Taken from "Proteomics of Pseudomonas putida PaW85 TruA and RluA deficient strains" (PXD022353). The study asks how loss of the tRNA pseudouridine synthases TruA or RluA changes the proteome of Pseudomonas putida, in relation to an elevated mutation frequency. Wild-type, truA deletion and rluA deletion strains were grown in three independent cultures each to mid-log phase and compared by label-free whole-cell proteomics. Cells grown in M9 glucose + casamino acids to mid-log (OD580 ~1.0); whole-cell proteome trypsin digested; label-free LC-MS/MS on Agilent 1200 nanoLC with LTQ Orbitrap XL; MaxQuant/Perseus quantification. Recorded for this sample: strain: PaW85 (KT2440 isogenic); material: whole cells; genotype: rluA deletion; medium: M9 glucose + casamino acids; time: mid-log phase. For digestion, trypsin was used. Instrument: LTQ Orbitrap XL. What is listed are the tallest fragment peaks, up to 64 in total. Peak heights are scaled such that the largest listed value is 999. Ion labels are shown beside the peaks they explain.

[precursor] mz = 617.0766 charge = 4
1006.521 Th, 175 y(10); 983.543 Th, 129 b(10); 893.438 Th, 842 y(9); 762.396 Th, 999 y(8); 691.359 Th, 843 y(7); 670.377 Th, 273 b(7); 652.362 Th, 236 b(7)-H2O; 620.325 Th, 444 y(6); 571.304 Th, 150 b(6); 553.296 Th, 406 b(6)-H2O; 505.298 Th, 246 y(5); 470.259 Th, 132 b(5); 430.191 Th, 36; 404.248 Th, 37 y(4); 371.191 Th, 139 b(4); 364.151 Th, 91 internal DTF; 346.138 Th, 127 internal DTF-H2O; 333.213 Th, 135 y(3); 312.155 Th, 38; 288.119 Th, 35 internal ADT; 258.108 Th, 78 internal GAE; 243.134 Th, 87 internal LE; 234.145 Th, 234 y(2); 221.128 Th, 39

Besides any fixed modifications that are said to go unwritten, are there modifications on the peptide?
No modification to report.

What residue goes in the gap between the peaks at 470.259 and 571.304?
They sit 101.045 apart, and that matches threonine (T) (residue mass 101.048).

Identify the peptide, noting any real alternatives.
1. LGAEVTVLEALDTFLMAADTAVSK	confident, 99%

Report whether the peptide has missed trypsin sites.
Zero missed sites.